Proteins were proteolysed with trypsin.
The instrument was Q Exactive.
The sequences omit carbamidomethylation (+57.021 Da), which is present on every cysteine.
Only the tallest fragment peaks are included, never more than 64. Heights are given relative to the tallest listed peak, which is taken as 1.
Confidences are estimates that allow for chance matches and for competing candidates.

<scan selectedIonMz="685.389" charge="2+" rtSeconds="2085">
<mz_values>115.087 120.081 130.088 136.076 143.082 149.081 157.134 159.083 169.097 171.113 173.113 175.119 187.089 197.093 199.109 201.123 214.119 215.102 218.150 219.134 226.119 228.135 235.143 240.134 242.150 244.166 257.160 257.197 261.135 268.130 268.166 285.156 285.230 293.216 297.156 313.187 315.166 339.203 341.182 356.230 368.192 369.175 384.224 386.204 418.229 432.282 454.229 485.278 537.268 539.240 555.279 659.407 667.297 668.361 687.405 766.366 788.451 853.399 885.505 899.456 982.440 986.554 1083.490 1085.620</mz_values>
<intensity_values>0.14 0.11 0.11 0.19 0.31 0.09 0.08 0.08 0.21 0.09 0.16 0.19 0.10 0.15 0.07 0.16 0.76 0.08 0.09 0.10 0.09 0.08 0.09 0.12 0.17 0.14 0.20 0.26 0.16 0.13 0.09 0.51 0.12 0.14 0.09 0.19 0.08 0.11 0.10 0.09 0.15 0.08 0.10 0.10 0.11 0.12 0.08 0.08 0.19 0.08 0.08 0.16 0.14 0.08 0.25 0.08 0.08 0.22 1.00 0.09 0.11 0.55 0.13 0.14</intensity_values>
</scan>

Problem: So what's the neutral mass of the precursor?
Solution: 1368.763 Da, i.e. (m/z − 1.00728) × 2.

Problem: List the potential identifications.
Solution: AAAAVTPEGGLTIAK
Estimated probability: 99%

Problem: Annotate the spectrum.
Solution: 115.087 (a2), 130.088 (y1-NH3), 143.082 (b2), 171.113 (int. AV), 199.109 (int. TP), 201.123 (y2-NH3), 214.119 (b3), 218.150 (y2), 228.135 (int. GGL), 242.150 (int. AAV), 257.160 (a4), 285.156 (b4), 313.187 (int. AAAV), 356.230 (a5), 384.224 (b5), 432.282 (y4), 454.229 (int. PEGGL), 555.279 (int. PEGGLT), 659.407 (y7), 788.451 (y8), 885.505 (y9), 986.554 (y10), 1085.620 (y11)